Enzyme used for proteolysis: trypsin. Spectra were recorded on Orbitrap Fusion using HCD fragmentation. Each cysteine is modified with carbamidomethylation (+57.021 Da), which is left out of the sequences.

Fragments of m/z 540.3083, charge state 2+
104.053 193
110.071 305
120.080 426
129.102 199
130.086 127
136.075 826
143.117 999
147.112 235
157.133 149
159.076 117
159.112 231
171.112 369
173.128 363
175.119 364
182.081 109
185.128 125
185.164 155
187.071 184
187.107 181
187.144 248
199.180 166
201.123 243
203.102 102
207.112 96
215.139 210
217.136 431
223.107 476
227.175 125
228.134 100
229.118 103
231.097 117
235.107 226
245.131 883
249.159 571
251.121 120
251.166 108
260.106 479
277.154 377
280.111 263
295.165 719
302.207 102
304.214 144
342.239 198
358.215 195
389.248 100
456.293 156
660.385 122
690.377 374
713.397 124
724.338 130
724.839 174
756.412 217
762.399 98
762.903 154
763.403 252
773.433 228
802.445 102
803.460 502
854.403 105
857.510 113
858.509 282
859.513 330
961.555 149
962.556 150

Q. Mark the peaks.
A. y(1) 175.119 | y(3) 389.248 | y(6) 690.377 | y(7) 803.460 | b(2) 277.154 | a(2) 249.159 | Y immonium 136.075

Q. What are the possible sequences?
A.
1. LYISDVTLR, probability 98%

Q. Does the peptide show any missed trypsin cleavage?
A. Count: 0.

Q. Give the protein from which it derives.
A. 4-hydroxy-2-oxovalerate aldolase (mhpE, Q8X5J8), residues 6 to 14.

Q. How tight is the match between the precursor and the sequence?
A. A theoretical m/z of 540.3084 puts the error at -0.2 ppm.

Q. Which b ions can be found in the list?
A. b2.